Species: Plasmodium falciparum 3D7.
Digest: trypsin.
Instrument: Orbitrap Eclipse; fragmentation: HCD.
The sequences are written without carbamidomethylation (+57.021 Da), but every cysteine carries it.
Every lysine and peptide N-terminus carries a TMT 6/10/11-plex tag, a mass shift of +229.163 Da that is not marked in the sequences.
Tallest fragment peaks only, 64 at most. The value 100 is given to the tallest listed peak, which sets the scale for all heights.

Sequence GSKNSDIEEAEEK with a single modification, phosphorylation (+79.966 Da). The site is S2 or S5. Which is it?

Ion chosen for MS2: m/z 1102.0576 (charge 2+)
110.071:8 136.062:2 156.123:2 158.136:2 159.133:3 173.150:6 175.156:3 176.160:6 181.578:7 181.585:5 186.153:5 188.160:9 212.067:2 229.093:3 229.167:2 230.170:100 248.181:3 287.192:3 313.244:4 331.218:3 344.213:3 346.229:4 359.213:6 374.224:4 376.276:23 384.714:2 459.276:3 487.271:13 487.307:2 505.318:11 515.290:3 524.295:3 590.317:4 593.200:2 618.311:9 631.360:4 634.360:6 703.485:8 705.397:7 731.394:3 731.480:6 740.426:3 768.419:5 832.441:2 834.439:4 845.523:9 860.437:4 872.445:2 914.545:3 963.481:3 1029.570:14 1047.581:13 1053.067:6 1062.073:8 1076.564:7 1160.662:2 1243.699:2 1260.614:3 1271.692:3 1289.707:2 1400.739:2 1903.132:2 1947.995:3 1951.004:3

ion(s): b2 at 374.224, b3 at 731.480 and b4 at 845.523 | fits: S5 | does not fit: S2. The site is S5: GSKNS(ph)DIEEAEEK.

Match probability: 0.99
Explained peaks:
- intact tag, 230.170
- b1, 287.192
- a2, 346.229
- b2, 374.224
- y1, 376.276
- y2-H2O, 487.307
- y2, 505.318
- b6-H3PO4++, 515.290
- y3, 634.360
- a3, 703.485
- y4, 705.397
- b3, 731.480
- y5, 834.439
- b4, 845.523
- b5-H3PO4, 914.545
- y6, 963.481
- b6-H3PO4, 1029.570
- precursor-H3PO4++, 1053.067
- y7, 1076.564
- y9-H3PO4, 1260.614
- b8-H3PO4, 1271.692
- b9-H3PO4, 1400.739